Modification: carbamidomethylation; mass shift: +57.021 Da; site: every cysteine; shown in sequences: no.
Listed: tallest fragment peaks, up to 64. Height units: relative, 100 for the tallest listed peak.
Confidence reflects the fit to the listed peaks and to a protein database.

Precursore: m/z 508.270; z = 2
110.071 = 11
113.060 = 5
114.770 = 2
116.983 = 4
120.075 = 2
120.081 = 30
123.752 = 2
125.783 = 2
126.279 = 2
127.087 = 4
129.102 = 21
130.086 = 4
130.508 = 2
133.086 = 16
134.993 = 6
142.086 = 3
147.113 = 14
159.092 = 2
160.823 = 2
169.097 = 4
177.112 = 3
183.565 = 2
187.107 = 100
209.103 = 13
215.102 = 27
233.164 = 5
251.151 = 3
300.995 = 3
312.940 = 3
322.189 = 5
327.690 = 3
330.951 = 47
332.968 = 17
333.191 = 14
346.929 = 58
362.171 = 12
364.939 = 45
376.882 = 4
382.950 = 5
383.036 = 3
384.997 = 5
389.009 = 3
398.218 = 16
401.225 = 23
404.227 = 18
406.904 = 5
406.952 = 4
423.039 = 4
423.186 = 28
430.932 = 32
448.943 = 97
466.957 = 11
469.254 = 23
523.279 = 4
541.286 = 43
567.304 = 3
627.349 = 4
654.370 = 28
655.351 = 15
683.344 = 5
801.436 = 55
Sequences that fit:
1. DVFLHAWK [high]
Explained intensity: 52%
Backbone bonds with an ion: 6 of 7
Source protein: Endoplasmic reticulum mannosyl-oligosaccharide 1,2-alpha-mannosidase (MAN1B1, Q9UKM7)
Position in protein: 255-262
Observed mass: 1014.525 Da
Residues whose order the peaks leave open: D1-V2
Fragment assignments:
- 110.071: Imm-H
- 120.081: Imm-F
- 129.102: y1-H2O
- 130.086: y1-NH3
- 147.113: y1
- 159.092: Imm-W
- 187.107: a2
- 209.103: int. HA
- 215.102: b2
- 251.151: int. LH
- 322.189: int. LHA
- 327.690: y5++
- 333.191: y2
- 362.171: b3
- 398.218: int. FLH
- 401.225: y6++
- 404.227: y3
- 469.254: int. FLHA
- 523.279: y4-H2O
- 541.286: y4
- 654.370: y5
- 655.351: a6
- 683.344: b6
- 801.436: y6

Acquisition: The sample was taken from Homo sapiens. Spectra were acquired by HCD fragmentation.